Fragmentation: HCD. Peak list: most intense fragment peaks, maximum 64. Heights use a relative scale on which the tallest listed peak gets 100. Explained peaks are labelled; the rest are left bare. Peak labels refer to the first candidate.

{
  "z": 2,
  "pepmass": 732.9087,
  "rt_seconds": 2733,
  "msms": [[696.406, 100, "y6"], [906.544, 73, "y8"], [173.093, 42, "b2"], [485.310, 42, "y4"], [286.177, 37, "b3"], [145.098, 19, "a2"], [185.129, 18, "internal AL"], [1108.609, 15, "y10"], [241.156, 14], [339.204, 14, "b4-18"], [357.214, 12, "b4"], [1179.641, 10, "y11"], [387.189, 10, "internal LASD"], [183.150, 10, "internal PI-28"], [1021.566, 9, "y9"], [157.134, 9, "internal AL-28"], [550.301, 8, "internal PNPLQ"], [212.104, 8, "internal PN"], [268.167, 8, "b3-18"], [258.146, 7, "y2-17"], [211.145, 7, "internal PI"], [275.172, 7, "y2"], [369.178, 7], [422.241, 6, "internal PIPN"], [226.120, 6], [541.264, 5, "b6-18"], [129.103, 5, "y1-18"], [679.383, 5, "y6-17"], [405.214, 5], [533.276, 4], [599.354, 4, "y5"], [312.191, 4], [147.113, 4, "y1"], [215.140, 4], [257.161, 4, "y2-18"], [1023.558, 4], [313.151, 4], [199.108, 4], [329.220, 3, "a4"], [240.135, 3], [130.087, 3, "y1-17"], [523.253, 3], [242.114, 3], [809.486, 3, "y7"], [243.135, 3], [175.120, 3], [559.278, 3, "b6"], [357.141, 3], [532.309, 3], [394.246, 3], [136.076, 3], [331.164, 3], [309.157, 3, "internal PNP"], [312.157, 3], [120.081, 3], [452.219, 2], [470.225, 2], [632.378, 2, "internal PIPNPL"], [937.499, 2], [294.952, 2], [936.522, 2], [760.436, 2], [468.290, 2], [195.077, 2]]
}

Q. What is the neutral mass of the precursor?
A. The calculation (m/z − 1.00728) × 2 returns 1463.803 Da.

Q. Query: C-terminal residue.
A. Lysine, written K.

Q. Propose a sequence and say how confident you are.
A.
  TALASDPIPNPLQK [0.99]

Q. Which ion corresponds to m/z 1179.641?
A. m/z 1179.641 is labelled y11, which refers to the last 11 residues (ASDPIPNPLQK), charge 1+.

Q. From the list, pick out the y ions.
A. y1, y2, y4, y5, y6, y7, y8, y9, y10 and y11.

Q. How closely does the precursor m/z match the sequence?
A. +3.0 ppm, based on a calculated m/z of 732.9065.

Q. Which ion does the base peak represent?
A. The identity of the m/z 696.406 peak is y6: the last 6 residues (PNPLQK), charge 1+.